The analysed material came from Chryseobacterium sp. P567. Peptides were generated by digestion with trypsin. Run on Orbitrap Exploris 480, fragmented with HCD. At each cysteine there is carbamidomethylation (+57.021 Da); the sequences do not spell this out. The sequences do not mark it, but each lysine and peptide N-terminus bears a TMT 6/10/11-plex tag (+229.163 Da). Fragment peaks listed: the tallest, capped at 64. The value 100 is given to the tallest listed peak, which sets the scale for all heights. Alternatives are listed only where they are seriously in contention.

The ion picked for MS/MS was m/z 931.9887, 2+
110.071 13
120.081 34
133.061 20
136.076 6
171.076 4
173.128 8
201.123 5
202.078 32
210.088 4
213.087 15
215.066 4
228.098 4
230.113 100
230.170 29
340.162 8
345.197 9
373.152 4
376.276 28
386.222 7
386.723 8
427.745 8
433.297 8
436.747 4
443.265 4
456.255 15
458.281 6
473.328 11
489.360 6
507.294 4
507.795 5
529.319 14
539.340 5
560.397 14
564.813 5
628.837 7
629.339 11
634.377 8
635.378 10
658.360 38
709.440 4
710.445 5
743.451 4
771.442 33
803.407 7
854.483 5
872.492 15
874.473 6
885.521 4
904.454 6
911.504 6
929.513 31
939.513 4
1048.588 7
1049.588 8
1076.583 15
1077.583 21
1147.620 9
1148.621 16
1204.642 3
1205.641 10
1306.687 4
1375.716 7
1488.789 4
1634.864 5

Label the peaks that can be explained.
ion	m/z
y2	230.113
b4	658.360
Imm-F	120.081
b5	771.442
b7	929.513
whole tag	230.170
y1	133.061
b6	872.492
b8	1076.583
y2-NH3	213.087
b3	529.319
b1	345.197
b9	1147.620
internal SL-CO	173.128
y3-H2O	340.162
a8 isotope	1049.588
a8	1048.588
b2	458.281
b7-H2O	911.504
b6-H2O	854.483
internal SL	201.123
a5	743.451
b10	1204.642

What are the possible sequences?
DLAEITGFAGTSLQPN
Confidence: 0.99

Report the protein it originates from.
glycine dehydrogenase (aminomethyl-transferring) (gcvP, A0A1N7Q7E3, Chryseobacterium gambrini), residues 549 to 564; the same sequence is also encoded elsewhere (other genes: 1).

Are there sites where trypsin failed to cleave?
Zero missed sites.

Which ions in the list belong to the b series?
b1, b2, b3, b4, b5, b6, b7, b8, b9 and b10.